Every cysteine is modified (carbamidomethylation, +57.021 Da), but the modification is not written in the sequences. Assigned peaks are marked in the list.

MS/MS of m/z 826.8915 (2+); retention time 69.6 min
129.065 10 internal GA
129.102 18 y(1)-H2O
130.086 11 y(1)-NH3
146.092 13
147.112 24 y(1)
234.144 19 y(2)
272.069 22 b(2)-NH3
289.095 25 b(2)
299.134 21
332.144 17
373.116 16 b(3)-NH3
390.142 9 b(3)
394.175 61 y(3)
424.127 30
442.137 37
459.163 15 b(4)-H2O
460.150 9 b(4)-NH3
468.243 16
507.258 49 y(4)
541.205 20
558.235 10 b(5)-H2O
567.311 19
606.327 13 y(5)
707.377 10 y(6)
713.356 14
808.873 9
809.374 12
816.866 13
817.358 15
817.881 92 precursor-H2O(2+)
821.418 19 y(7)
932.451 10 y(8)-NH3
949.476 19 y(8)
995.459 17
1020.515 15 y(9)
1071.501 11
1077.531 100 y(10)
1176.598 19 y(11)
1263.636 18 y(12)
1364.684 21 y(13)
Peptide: QCTSVGAQNTVICSK [99%]
From protein: Epithelial cell adhesion molecule (EPCAM, P16422) | Protein positions: 47-61 | Residues the ladder does not order: Q1-C2

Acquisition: Source organism: Homo sapiens. Recorded for this sample: material: colorectal tissue, microdissected cells (FFPE); clinical group: normal mucosa. The fragmentation method was HCD.